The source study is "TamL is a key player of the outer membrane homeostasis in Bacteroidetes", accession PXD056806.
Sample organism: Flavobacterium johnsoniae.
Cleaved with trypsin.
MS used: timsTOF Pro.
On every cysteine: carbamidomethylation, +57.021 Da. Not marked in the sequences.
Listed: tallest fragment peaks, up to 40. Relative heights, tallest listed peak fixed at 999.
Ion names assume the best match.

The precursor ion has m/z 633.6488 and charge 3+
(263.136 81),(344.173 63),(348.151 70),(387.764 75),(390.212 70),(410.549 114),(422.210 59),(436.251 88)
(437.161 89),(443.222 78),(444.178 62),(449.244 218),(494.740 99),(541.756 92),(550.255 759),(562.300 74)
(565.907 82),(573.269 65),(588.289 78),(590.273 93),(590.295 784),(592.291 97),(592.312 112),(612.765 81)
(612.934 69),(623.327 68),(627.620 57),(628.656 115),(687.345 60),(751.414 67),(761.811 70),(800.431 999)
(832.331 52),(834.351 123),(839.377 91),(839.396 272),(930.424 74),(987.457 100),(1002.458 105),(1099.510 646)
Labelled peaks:
344.17,b6++
443.22,b4
449.24,b8++
550.26,y9++
562.30,a5
573.27,b5-NH3
590.30,b5
687.35,b6
800.43,b7
839.40,y7
1002.46,y8
1099.51,y9
Proposed peptides:
1. KNEAFPIPYSEFNNTK (0.90)
Mods: none | Chemical formula: C87H127N21O27 | Error: +1.9 ppm | Share of listed intensity explained: 64% | Bonds covered: 6 of 15 | Species: Flavobacterium johnsoniae | Observed mass: 1897.925 Da | Termini: one end was not made by the enzyme | Order not fixed by the main ion series: K1-A4, S10-K16